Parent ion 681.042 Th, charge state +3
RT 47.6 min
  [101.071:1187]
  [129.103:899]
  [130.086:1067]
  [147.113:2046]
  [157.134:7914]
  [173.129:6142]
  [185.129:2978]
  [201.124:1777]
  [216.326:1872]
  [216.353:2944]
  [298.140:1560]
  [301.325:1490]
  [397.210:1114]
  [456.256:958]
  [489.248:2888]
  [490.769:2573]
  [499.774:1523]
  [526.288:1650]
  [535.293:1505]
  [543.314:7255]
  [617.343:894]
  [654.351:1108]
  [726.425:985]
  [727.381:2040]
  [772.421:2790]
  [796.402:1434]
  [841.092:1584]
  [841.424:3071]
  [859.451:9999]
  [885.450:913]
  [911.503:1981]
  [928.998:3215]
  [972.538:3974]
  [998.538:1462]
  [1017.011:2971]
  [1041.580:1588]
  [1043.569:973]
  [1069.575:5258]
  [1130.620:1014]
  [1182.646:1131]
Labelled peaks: imm. Q (101.071); y1-H2O (129.103); y1-NH3 (130.086); y1 (147.113); a2 (157.134); int(LS-CO) (173.129); b2 (185.129); int(LS) (201.124); int(PEA) (298.140); int(PEAV) (397.210); b9++ (456.256); b10-H2O++ (490.769); b10++ (499.774); y5-NH3 (526.288); b11++ (535.293); y5 (543.314); y6-NH3 (654.351); b7 (726.425); y7 (772.421); y8 (859.451); b9 (911.503); y18++ (928.998); y9 (972.538); b10 (998.538); a11 (1041.580); y10 (1043.569); b11 (1069.575)
Interpretation: AIGQRLSGQSAISTQPEAVK [good]
Chemical formula: C86H149N27O30
Monoisotopic mass: 2040.0964 Da
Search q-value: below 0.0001
Source protein: Microtubule-actin cross-linking factor 1, isoforms 1/2/3/4 (Macf1, Q9QXZ0)
Position in protein: 4665-4684
Protein's organism: Mus musculus

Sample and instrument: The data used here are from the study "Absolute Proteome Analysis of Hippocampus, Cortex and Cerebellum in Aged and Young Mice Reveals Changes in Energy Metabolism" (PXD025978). Source species: Mus musculus. Conditions of this sample: strain: C57BL/10J; extract: SDS lysate, MED FASP LysC and trypsin digest. Proteins were cut into peptides with trypsin. The fragmentation method was HCD, and the measurements were made on Q Exactive HF.